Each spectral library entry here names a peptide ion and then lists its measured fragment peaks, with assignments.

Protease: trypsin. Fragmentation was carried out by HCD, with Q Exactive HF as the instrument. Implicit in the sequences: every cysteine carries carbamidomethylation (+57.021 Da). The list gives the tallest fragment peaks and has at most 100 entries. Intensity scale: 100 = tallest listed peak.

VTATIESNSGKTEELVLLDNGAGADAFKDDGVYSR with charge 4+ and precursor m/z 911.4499
pk 254.150 14.3 = b3-H2O
pk 254.526 4.6
pk 256.131 4.4
pk 262.152 6.0 = y2
pk 342.202 4.6 = ELV internal
pk 355.197 17.5 = b4-H2O
pk 360.139 8.5 = TEE internal
pk 369.215 6.2
pk 373.207 10.1 = b4
pk 425.215 8.6 = y3
pk 450.272 5.9
pk 458.295 6.5 = a5
pk 468.278 10.3 = b5-H2O
pk 486.288 8.5 = b5
pk 581.308 24.6 = y5
pk 582.304 8.4
pk 615.327 5.5 = b6
pk 624.288 9.3 = y18(3+)
pk 636.797 7.4 = y11(2+)
pk 674.810 6.2
pk 696.325 19.6 = y6
pk 700.822 16.6 = y13(2+)
pk 715.342 12.9 = b14-H2O(2+)
pk 724.346 41.6 = b14(2+)
pk 731.351 10.7
pk 736.342 7.4 = y14(2+)
pk 736.848 8.6 = y14(2+) 13C
pk 764.850 30.9 = y15(2+)
pk 771.874 14.3 = b15-H2O(2+)
pk 780.891 33.7 = b15(2+)
pk 811.354 22.0 = y7
pk 813.365 9.0 = y16-NH3(2+)
pk 821.878 47.1 = y16(2+)
pk 830.415 12.4 = b16(2+)
pk 830.929 10.3
pk 833.357 10.0
pk 870.862 11.9 = y17-NH3(2+)
pk 879.388 84.8 = y17(2+)
pk 891.900 8.2
pk 926.926 7.6 = y18-H2O(2+)
pk 927.411 10.0 = y18-NH3(2+)
pk 928.414 10.2
pk 935.935 69.0 = y18(2+)
pk 936.427 97.1
pk 939.447 19.3 = y8
pk 947.450 6.5
pk 948.436 7.4
pk 983.967 23.9 = y19-NH3(2+)
pk 992.473 100.0 = y19(2+)
pk 1010.485 12.6
pk 1033.485 13.0 = y20-NH3(2+)
pk 1042.008 32.6 = y20(2+)
pk 1042.221 5.3
pk 1045.490 5.9
pk 1047.480 9.4
pk 1053.165 8.0 = y30(3+)
pk 1053.497 20.4 = y30(3+) 13C
pk 1054.160 15.7
pk 1075.480 13.6
pk 1085.521 6.2
pk 1086.510 17.3 = y9
pk 1091.184 17.9
pk 1091.503 7.9
pk 1099.051 7.5
pk 1124.861 12.8
pk 1125.543 6.3
pk 1148.548 21.5
pk 1157.543 20.6 = y10
pk 1163.542 9.9
pk 1174.547 10.0
pk 1177.970 11.4
pk 1189.599 6.3 = b12
pk 1272.591 10.0 = y11
pk 1273.568 11.2
pk 1290.563 8.7
pk 1400.636 21.4 = y13
pk 1447.676 21.2 = b14
pk 1528.701 8.8 = y15
pk 1560.748 13.0 = b15
pk 1561.729 14.8
pk 1659.824 11.2 = b16
pk 2414.681 5.7
Match probability: 0.99

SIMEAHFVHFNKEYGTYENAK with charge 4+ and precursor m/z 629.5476
pk 173.128 100.0 = a2
pk 175.118 5.3
pk 187.105 4.4
pk 199.179 4.5
pk 201.123 26.0 = b2
pk 215.135 5.0
pk 218.149 5.7 = y2
pk 226.081 8.6
pk 233.094 5.1
pk 237.122 15.4
pk 244.066 4.9
pk 244.092 16.1
pk 244.165 20.4
pk 261.088 6.6
pk 261.153 4.7
pk 265.119 9.3
pk 276.133 9.4
pk 285.117 7.9
pk 299.170 5.1
pk 303.128 17.4
pk 311.170 7.8
pk 329.178 5.3
pk 339.165 11.6
pk 357.174 15.3
pk 371.189 6.4
pk 384.198 4.4 = HFV internal
pk 416.210 4.4
pk 417.216 5.1
pk 462.221 4.4
pk 471.291 5.3
pk 533.297 13.5
pk 561.268 11.7
pk 580.017 6.1
pk 584.370 11.7
pk 588.278 6.5
pk 599.299 5.9
pk 601.781 7.5 = y10(2+)
pk 611.783 4.5
pk 620.306 5.7
pk 620.807 5.8
pk 621.302 12.8
pk 621.790 4.2
pk 624.303 10.7 = y5
pk 640.318 6.0
pk 643.352 6.7
pk 658.807 5.1 = y11(2+)
pk 662.309 11.7
pk 674.359 20.1
pk 685.663 6.4 = b17(3+)
pk 685.811 5.3
pk 713.418 19.2
pk 714.408 4.9
pk 714.865 4.9
pk 715.320 6.1
pk 717.343 6.1
pk 721.842 16.1
pk 725.342 6.7 = y6
pk 728.663 7.3 = b18(3+)
pk 729.331 4.7
pk 732.335 6.7 = y12(2+)
pk 732.842 7.2 = y12(2+) 13C
pk 751.024 4.7
pk 766.665 5.2 = b19(3+)
pk 767.009 11.9
pk 772.349 29.7 = y19(3+)
pk 772.686 47.0 = y19(3+) 13C
pk 777.358 7.6 = b13-NH3(2+)
pk 782.357 14.2 = y7
pk 789.381 43.0
pk 800.855 6.9 = y13(2+)
pk 801.365 9.1
pk 818.929 5.7
pk 822.909 7.0
pk 823.421 5.7
pk 830.416 5.1
pk 842.457 50.8
pk 847.395 6.0
pk 850.403 6.3 = y14(2+)
pk 859.408 13.8
pk 864.416 13.2
pk 866.416 6.3
pk 892.437 6.8
pk 902.462 35.2
pk 923.932 9.9 = y15(2+)
pk 945.425 25.1 = y8
pk 955.542 41.4
pk 982.462 4.9
pk 992.959 5.4
pk 993.460 18.2
pk 1015.529 11.1
pk 1027.987 7.1 = b17(2+)
pk 1029.445 5.0
pk 1032.510 9.1
pk 1066.566 5.9
pk 1074.464 11.5 = y9
pk 1083.595 5.0
pk 1102.558 5.8
pk 1162.194 4.9
pk 1621.697 5.4
pk 2557.712 4.7
Match probability: 0.99